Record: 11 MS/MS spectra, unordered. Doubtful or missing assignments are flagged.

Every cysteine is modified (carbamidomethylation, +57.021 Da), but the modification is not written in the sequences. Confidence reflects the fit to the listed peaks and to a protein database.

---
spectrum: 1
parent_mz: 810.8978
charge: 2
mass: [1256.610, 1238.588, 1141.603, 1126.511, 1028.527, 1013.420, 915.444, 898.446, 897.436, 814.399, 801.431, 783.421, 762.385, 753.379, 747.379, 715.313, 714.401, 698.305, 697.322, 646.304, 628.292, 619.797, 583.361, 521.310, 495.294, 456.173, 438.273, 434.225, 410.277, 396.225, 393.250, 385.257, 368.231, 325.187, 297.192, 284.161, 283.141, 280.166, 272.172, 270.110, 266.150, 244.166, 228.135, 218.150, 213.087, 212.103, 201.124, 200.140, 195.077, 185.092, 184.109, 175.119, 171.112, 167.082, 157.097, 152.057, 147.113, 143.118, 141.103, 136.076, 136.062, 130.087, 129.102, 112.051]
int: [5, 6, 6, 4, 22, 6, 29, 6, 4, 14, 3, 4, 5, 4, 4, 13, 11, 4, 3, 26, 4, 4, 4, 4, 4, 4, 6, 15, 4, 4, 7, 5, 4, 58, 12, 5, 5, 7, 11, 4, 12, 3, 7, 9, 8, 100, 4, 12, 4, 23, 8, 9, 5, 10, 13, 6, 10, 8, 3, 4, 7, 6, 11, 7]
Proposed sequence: VAPNIITVS(ph)PDSEAK
Reliability: confident, 98%
Alternatives: none in contention
Intensity explained: 42%
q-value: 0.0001
Peak labels: y1 147.113, y2 218.150, y4 434.225, y6 646.304, y9 1013.420, y10 1126.511, b2 171.112, b5 495.294, y1-H2O 129.102, y1-NH3 130.087, y2-H2O 200.140, y2-NH3 201.124, y6-H2O 628.292, y8-H3PO4 814.399, y9-H3PO4 915.444, y10-H3PO4 1028.527, y11-H3PO4 1141.603, a2 143.118, APN internal 283.141, PNI internal 325.187, APNI internal 396.225, PNII internal 438.273

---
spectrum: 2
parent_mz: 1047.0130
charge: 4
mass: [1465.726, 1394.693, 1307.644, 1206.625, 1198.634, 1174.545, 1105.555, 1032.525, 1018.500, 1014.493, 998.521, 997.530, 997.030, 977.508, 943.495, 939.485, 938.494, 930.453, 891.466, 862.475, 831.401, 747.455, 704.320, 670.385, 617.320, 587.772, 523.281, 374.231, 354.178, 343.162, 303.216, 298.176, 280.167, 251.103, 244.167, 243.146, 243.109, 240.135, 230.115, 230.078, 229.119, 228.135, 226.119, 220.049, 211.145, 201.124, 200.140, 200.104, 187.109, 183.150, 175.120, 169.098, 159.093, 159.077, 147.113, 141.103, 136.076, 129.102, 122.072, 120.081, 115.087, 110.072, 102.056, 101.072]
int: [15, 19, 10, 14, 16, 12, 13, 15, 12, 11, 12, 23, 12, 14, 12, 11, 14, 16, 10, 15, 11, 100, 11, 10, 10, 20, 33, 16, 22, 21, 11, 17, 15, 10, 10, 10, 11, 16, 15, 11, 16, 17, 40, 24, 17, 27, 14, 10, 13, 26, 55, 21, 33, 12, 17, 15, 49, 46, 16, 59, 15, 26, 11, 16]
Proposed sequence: WPRT(ph)PIVEDYSAGNINDITSPLSLASTTQDDPAYLKR
Reliability: fairly confident, 90%
Alternatives: none in contention
Intensity explained: 47%
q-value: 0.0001
Peak labels: y1 175.120, y2 303.216, y6 747.455, y6 2+ 374.231, y7 862.475, y8 977.508, y9 1105.555, y10 1206.625, y11 1307.644, y12 1394.693, y13 1465.726, y17 2+ 938.494, y19 2+ 1032.525, b6 831.401, b7 930.453, b9 1174.545, b9 2+ 587.772, y3-NH3 2+ 200.140, b4-H3PO4 523.281, AGN internal 243.109, SPL-H2O internal 280.167, SPL internal 298.176, IND internal 343.162, Q immonium 101.072, E immonium 102.056, Y immonium 136.076, W immonium 159.093

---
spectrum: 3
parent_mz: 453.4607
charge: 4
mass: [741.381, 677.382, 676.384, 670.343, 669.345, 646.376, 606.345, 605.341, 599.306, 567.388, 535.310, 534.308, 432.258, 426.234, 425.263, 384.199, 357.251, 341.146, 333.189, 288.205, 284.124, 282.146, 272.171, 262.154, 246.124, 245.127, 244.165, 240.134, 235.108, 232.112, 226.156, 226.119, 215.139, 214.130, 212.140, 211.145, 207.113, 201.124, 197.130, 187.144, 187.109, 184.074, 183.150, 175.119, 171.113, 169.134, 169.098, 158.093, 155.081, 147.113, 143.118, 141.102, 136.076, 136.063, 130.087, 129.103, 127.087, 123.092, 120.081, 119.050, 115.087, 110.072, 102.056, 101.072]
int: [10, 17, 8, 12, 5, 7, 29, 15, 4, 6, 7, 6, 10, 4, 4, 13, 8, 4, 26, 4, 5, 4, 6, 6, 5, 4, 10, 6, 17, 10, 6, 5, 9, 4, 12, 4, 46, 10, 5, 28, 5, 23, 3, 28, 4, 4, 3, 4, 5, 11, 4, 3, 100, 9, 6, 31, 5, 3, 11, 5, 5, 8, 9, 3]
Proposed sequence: KPVAKEES(ph)DDEAVASR
Reliability: fairly confident, 90%
Alternatives: none in contention
Intensity explained: 14%
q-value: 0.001
Peak labels: y1 175.119, y2 262.154, y3 333.189, y4 432.258, b2 226.156, y1-NH3 158.093, y2-NH3 245.127, b8-H3PO4 2+ 426.234, E immonium 102.056

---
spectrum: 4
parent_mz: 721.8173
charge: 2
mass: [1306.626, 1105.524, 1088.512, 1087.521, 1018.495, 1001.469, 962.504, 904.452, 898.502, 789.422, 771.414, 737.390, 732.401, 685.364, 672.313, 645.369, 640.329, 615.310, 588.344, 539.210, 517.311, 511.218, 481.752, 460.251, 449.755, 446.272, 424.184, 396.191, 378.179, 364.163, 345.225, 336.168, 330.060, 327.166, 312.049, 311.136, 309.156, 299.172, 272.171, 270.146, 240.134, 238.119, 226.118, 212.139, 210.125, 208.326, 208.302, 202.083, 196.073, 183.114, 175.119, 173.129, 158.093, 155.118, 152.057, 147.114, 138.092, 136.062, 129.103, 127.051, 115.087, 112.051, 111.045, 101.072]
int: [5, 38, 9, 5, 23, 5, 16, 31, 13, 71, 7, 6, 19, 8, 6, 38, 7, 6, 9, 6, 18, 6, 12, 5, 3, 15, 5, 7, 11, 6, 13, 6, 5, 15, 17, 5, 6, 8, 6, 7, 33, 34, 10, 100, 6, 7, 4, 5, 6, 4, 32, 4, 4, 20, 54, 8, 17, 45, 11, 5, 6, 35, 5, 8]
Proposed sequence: GS(ph)ISNDGSGAATGIR
Reliability: confident, 98%
Alternatives: none in contention
Intensity explained: 40%
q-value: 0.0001
Peak labels: y1 175.119, y3 345.225, y4 446.272, y5 517.311, y6 588.344, y7 645.369, y8 732.401, y9 789.422, y10 904.452, y11 1018.495, y12 1105.524, y1-NH3 158.093, y9-H2O 771.414, y11-NH3 1001.469, y12-H2O 1087.521, b2-H3PO4 127.051, b3-H3PO4 240.134, b4-H3PO4 327.166, SN internal 202.083

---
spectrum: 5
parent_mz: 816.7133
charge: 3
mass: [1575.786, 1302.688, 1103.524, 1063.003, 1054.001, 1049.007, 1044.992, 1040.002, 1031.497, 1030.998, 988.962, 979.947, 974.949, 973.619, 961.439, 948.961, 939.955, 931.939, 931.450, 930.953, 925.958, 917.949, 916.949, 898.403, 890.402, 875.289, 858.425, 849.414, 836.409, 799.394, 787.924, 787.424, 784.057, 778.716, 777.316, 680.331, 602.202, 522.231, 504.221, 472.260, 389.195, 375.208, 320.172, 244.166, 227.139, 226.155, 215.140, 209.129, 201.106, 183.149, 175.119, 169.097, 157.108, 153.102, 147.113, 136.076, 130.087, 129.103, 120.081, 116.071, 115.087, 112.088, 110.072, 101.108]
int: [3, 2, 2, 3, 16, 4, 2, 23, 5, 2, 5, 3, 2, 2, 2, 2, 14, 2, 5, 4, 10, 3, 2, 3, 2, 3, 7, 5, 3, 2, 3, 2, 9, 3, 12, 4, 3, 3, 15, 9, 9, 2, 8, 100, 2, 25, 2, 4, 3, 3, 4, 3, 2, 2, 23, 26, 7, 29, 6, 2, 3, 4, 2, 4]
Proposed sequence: RYS(ph)DSADIAIERPASTYPMPK
Reliability: fairly confident, 90%
Alternatives: RYSDS(ph)ADIAIERPASTYPMPK - doubtful, 10%
Positional isomers that this scan does not fully resolve.
Intensity explained: 72%
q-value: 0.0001
Peak labels for the leading candidate: y1 147.113, y2 244.166, y3 375.208, y4 472.260, y14 2+ 787.424, b2 320.172, b4 602.202, b7 875.289, y1-H2O 129.103, y1-NH3 130.087, y2-H2O 226.155, y2-NH3 227.139, b3-H3PO4 389.195, b4-H3PO4 504.221, b7-H3PO4 777.316, b8-H3PO4 890.402, b9-H3PO4 961.439, b12-H3PO4 2+ 680.331, b16-H3PO4 2+ 858.425, b16-H2O 2+ 898.403, b17-H3PO4 2+ 939.955, b19-H3PO4 2+ 1054.001, precursor-H3PO4 3+ 784.057, PA internal 169.097, K immonium 101.108, R-NH3 immonium 112.088, Y immonium 136.076, y14 2+ iso1 787.924

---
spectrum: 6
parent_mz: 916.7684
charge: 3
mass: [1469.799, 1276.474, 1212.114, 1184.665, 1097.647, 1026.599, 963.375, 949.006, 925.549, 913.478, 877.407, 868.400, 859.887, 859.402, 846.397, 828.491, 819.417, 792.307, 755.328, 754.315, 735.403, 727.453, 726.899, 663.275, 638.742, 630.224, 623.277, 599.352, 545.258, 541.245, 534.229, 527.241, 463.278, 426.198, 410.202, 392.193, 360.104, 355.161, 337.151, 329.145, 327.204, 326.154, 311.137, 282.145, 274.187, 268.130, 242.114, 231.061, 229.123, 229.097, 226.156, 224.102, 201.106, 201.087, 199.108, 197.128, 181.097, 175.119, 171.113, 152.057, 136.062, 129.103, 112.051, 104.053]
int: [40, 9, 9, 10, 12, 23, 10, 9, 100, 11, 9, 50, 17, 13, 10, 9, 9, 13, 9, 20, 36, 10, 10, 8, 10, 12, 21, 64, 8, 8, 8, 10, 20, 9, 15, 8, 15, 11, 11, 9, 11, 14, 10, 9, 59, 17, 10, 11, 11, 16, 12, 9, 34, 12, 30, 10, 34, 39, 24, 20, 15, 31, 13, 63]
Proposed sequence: MPPSQSGS(ph)PGSSVPTSSATPTKPVEVR
Reliability: leaning, 70%
Alternatives: MPPSQS(ph)GSPGSSVPTSSATPTKPVEVR - doubtful, 25%
Positional isomers that this scan does not fully resolve.
Peak labels for the leading candidate: y1 175.119, y2 274.187, y5 599.352, y6 727.453, y7 828.491, y8 925.549, y8 2+ 463.278, y9 1026.599, y11 1184.665, y14 1469.799, y14 2+ 735.403, y19 2+ 949.006, b3 326.154, b5 541.245, b8-H3PO4 754.315, a2 201.106, PT-CO internal 171.113, PT-H2O internal 181.097, VP internal 197.128, PT internal 199.108, PGS-H2O internal 224.102, KP internal 226.156, PGS internal 242.114, PPS internal 282.145, PTK internal 327.204, PGSS internal 329.145, PPSQ internal 410.202, PTSSAT internal 545.258, M immonium 104.053

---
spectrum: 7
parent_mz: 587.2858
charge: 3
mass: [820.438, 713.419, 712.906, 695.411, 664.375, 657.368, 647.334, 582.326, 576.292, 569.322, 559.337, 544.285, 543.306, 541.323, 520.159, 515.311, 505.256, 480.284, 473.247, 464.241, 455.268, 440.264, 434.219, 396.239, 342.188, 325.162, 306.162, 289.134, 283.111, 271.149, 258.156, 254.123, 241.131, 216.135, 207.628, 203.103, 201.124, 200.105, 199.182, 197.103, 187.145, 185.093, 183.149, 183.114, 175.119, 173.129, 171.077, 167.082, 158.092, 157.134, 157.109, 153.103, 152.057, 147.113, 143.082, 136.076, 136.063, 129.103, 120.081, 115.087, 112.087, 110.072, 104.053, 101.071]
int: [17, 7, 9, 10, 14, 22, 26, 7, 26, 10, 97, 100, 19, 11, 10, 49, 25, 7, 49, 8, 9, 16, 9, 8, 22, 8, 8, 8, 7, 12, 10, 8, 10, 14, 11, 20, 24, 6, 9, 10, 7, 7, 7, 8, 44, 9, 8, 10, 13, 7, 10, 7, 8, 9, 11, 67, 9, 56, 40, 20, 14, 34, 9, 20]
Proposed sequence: SKS(ph)PSLLM(ox)YLAGGRPS
Reliability: leaning, 70%
Alternatives: SKSPS(ph)LLM(ox)YLAGGRPS - doubtful, 20%
Positional isomers that this scan does not fully resolve.
Peak labels for the leading candidate: y2 203.103, y5 473.247, y6 544.285, y7 657.368, y8 820.438, b2 216.135, y2-H2O 185.093, y4-NH3 2+ 200.105, b3-H3PO4 2+ 143.082, b6-H3PO4 582.326, b7-H3PO4 695.411, AGGR internal 342.188, M immonium 104.053, R-NH3 immonium 112.087, Y immonium 136.076

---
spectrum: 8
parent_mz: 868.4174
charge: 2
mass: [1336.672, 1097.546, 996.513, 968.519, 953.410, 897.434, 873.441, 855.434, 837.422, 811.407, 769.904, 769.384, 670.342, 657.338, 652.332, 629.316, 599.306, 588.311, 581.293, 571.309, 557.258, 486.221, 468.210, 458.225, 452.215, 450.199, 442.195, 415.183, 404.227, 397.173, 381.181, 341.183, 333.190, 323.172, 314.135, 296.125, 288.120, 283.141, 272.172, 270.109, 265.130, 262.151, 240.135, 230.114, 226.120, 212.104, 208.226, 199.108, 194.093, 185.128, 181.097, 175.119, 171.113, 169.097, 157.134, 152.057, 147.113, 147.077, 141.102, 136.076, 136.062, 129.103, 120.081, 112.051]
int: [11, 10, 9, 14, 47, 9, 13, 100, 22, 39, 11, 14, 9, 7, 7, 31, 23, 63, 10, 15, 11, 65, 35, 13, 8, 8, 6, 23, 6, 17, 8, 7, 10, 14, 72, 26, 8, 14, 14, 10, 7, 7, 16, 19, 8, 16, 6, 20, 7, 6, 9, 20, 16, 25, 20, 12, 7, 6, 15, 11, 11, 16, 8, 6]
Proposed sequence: AIPTDTAIPTS(ph)PSAASR
Reliability: fairly confident, 95%
Alternatives: none in contention
Intensity explained: 53%
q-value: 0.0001
Peak labels: y1 175.119, y2 262.151, y3 333.190, y4 404.227, y6 588.311, y9 953.410, b2 185.128, b6 599.306, b7 670.342, y7-H3PO4 657.338, y9-H3PO4 855.434, y10-H3PO4 968.519, b6-H2O 581.293, b7-H2O 652.332, a2 157.134, a6 571.309, SAA-H2O internal 212.104, SAA internal 230.114, DTA-H2O internal 270.109, DTA internal 288.120, PTD-H2O internal 296.125, PTD internal 314.135, PTDT internal 415.183, PTDTA internal 486.221

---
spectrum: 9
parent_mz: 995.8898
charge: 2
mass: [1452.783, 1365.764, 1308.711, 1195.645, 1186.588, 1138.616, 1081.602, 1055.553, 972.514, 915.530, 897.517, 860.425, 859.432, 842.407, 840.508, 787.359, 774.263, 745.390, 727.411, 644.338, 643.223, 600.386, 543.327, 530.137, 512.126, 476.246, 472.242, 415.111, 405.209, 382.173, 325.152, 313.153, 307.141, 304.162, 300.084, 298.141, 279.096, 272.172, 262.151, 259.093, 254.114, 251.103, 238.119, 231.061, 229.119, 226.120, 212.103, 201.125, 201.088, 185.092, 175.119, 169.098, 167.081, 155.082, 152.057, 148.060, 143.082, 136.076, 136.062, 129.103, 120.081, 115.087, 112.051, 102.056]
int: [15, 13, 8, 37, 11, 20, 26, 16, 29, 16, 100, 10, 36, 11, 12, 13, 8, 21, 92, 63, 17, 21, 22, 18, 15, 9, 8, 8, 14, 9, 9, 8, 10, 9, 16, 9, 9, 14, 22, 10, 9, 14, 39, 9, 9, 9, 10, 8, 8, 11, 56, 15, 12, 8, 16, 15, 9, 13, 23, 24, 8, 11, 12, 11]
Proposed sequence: DDDS(ph)DLMM(ox)LNTPAATER
Reliability: fairly confident, 90%
Alternatives: DDDS(ph)DLM(ox)MLNTPAATER - doubtful, 5%
Positional isomers that this scan does not fully resolve.
Intensity explained: 30%
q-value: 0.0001
Peak labels for the leading candidate: y1 175.119, y2 304.162, y3 405.209, y4 476.246, y6 644.338, y7 745.390, y8 859.432, y9 972.514, b2 231.061, y8-NH3 842.407, y10-CH4SO 1055.553, y11-CH4SO 1186.588, b4-H3PO4 415.111, b5-H3PO4 530.137, b6-H3PO4 643.223, b7-H3PO4 774.263, NTP internal 313.153, E immonium 102.056

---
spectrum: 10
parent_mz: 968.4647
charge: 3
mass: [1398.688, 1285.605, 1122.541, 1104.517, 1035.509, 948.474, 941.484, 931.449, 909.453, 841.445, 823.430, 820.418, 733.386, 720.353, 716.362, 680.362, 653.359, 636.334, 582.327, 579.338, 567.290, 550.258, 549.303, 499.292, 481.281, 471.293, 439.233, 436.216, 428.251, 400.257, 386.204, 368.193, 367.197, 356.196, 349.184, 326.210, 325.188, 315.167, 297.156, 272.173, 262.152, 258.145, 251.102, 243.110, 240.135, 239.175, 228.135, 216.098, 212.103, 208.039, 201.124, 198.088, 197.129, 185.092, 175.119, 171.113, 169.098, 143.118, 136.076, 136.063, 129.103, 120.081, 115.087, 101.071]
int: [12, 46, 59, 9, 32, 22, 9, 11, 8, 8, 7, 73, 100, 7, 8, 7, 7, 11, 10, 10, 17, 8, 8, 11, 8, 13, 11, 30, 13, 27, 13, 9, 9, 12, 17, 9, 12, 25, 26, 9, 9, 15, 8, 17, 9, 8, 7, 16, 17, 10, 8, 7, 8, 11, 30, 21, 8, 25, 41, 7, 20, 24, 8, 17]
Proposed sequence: GLSGIATAST(ph)PNLNQLYSSQSPSLSSSR
Reliability: leaning, 65%
Alternatives: GLSGIATAS(ph)TPNLNQLYSSQSPSLSSSR - doubtful, 30%; GLSGIAT(ph)ASTPNLNQLYSSQSPSLSSSR - doubtful, 5%
Positional isomers that this scan does not fully resolve.
Peak labels for the leading candidate: y1 175.119, y2 262.152, y3 349.184, y4 436.216, y5 549.303, y6 636.334, y7 733.386, y7 2+ 367.197, y8 820.418, y9 948.474, y10 1035.509, y11 1122.541, y12 1285.605, y13 1398.688, b2 171.113, b3 258.145, b4 315.167, b5 428.251, b6 499.292, y7-NH3 716.362, y9-NH3 931.449, b3-H2O 240.135, b4-H2O 297.156, b6-H2O 481.281, b7-H2O 582.327, b8-H2O 653.359, b10-H3PO4 841.445, a2 143.118, a5 400.257, a6 471.293, SP internal 185.092, SQ-H2O internal 198.088, LS internal 201.124, PN internal 212.103, SQ internal 216.098, NL internal 228.135, NQ internal 243.110, YS internal 251.102, PNL internal 325.188, LNQ internal 356.196, PNLN internal 439.233, PNLNQ internal 567.290, Q immonium 101.071, Y immonium 136.076

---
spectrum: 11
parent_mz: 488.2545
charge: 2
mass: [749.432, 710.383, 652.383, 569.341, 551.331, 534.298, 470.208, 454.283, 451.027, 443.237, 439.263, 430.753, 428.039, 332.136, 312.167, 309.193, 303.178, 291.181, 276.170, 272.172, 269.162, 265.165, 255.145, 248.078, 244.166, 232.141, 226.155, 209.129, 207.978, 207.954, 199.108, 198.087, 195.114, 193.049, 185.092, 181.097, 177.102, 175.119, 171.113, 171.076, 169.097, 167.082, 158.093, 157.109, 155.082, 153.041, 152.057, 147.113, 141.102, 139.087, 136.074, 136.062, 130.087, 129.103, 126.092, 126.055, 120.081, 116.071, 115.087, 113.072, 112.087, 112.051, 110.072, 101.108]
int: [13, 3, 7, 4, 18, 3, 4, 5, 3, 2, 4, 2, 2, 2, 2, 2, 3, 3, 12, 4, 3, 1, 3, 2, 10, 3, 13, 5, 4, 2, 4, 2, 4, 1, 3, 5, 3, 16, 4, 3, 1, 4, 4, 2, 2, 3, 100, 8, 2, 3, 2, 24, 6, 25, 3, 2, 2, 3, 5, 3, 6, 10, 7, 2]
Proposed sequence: KPTPPIS(ph)R
Reliability: fairly confident, 90%
Alternatives: KPT(ph)PPISR - doubtful, 10%
Positional isomers that this scan does not fully resolve.
Intensity explained: 26%
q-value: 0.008
Peak labels for the leading candidate: y1 175.119, b2 226.155, y1-H2O 157.109, y1-NH3 158.093, y4-H3PO4 454.283, y5-H3PO4 551.331, y5-H3PO4 2+ 276.170, y6-H3PO4 652.383, y7-H3PO4 749.432, b2-NH3 209.129, b3-H2O 309.193, a1 101.108, precursor-H3PO4 2+ 439.263, R-NH3 immonium 112.087

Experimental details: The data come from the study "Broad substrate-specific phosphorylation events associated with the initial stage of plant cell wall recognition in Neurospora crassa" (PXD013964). Organism of origin: Neurospora crassa. Protease for the digest: trypsin. Source instrument: Q Exactive.